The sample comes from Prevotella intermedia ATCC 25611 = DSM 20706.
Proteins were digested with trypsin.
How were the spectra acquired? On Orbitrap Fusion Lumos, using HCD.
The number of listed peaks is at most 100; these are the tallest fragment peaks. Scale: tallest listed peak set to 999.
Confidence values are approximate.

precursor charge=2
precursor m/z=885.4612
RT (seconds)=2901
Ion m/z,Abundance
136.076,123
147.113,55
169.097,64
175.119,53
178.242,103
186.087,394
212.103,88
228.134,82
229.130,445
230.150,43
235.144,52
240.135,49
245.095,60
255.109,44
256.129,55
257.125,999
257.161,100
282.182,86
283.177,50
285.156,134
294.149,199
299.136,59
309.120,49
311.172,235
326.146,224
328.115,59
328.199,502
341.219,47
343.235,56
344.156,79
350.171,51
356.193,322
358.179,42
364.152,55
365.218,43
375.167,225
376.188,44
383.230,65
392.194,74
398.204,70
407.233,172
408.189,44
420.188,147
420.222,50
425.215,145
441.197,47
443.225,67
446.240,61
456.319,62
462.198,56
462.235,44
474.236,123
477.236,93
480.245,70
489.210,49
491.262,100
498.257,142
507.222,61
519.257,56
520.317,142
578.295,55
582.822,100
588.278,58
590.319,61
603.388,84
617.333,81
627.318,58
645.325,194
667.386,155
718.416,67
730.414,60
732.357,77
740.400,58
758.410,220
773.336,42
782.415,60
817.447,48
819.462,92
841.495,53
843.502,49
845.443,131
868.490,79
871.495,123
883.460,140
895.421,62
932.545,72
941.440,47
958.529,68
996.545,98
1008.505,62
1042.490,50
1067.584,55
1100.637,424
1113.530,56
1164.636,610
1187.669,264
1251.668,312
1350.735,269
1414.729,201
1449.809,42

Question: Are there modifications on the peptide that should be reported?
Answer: Yes - oxidation on M16.

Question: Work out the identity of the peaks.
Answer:
147.113  y1 +K
294.149  y2 +M[Oxidation]
407.233  y3 +I
520.317  y4 +I
667.386  y5 +F
782.415  y6 +D
883.460  y7 +T
996.545  y8 +L
1067.584  y9 +A
1164.636  y10 +P
582.822  y10^2+
1251.668  y11 +S
1414.729  y12 +Y
186.087  b3 +AGG
257.125  b4 +A
356.193  b5 +V
519.257  b6 +Y
230.150  y2-CH4SO
343.235  y3-CH4SO
456.319  y4-CH4SO
603.388  y5-CH4SO
718.416  y6-CH4SO
819.462  y7-CH4SO
932.545  y8-CH4SO
1100.637  y10-CH4SO
1187.669  y11-CH4SO
617.333  y11-H2O^2+
1350.735  y12-CH4SO
1449.809  y13-CH4SO
588.278  b7-H2O
229.130  a4
328.199  a5
491.262  a6
228.134  int GAV
256.129  int SPA
282.182  int PAL
285.156  int GGAV
350.171  int VYS
364.152  int TDF
376.188  int DFI
383.230  int PALT
477.236  int LTDF
498.257  int PALTD
645.325  int PALTDF
136.076  immonium Y

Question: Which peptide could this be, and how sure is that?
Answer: AGGAVYSPALTDFIIM[Oxidation]K
Confidence in the match: very high, 99%

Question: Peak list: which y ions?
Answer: y1, y2, y3, y4, y5, y6, y7, y8, y9, y10, y11 and y12.

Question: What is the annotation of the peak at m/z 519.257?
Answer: The m/z 519.257 peak is b6, meaning the first 6 residues (AGGAVY), charge 1+.